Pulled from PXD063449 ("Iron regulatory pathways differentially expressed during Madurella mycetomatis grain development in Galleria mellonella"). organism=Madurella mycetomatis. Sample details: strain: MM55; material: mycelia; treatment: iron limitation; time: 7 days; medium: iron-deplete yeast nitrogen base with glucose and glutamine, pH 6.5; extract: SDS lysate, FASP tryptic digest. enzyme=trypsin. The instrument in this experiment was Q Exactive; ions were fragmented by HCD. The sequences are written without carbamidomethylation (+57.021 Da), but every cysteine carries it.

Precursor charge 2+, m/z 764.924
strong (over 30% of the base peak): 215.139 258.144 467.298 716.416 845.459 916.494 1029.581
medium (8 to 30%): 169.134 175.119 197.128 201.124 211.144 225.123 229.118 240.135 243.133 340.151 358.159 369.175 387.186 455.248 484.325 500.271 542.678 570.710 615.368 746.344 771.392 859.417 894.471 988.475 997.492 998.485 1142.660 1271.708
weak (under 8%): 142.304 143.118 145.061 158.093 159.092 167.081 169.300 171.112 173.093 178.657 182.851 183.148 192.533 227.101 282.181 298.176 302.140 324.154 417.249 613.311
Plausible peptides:
  SGIEILAETMPVLR - 99%
Modified residues: none | Chemical formula: C67H117N17O21S | Matched intensity: 68% | Bond coverage: 10 of 13 | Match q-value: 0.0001 | Source protein: L-lactate dehydrogenase (cytochrome) (MMYC01_203612, A0A175W9J5) | Location: 364-377 | Species: Madurella mycetomatis | Stretches of unproven order: S1-G2, P11-L13
What each peak is: 143.118 [internal GI-CO], 145.061 [b2], 158.093 [y1-NH3], 169.134 [internal PV-CO], 171.112 [internal GI], 175.119 [y1], 197.128 [internal PV], 215.139 [internal IE-CO], 225.123 [internal IE-H2O], 240.135 [b3-H2O], 243.133 [internal IE], 258.144 [b3], 369.175 [b4-H2O], 387.186 [b4], 467.298 [y4-NH3], 484.325 [y4], 500.271 [b5], 615.368 [y5], 716.416 [y6], 845.459 [y7], 916.494 [y8], 1029.581 [y9], 1142.660 [y10], 1271.708 [y11]